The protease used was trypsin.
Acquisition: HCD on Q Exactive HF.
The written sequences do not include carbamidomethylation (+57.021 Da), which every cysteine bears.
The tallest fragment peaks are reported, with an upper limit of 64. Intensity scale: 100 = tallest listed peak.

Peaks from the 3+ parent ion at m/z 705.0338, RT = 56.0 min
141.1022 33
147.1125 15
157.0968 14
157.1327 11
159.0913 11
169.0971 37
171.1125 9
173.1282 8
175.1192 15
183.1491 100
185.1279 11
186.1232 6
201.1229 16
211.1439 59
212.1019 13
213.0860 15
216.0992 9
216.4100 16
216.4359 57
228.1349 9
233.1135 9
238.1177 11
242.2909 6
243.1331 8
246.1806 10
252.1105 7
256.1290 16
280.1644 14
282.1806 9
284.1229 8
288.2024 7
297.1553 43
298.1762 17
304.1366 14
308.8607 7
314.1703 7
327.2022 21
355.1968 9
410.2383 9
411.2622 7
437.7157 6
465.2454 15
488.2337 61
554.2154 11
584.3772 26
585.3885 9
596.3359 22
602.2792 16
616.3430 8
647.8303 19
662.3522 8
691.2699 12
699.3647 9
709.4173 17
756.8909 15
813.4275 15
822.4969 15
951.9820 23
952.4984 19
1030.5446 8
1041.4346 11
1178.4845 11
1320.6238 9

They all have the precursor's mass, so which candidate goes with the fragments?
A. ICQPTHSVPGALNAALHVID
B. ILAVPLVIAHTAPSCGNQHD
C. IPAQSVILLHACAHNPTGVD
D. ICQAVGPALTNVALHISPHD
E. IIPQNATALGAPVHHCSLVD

IPAQSVILLHACAHNPTGVD, option C. Matched b and y ions: 1 for A, 0 for B, 13 for C, 0 for D and 1 for E.

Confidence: secure
Identified fragments: 233.1135 is y2, 488.2337 is y5, 602.2792 is y6, 1041.4346 is y10, 1178.4845 is y11, 951.9820 is y18++, 211.1439 is b2, 282.1806 is b3, 410.2383 is b4, 596.3359 is b6, 709.4173 is b7, 822.4969 is b8, 813.4275 is b15++, 183.1491 is a2, 699.3647 is precursor-NH3+++, 238.1177 is PTG-H2O internal, 256.1290 is PTG internal, 297.1553 is PAQ internal, 355.1968 is PTGV internal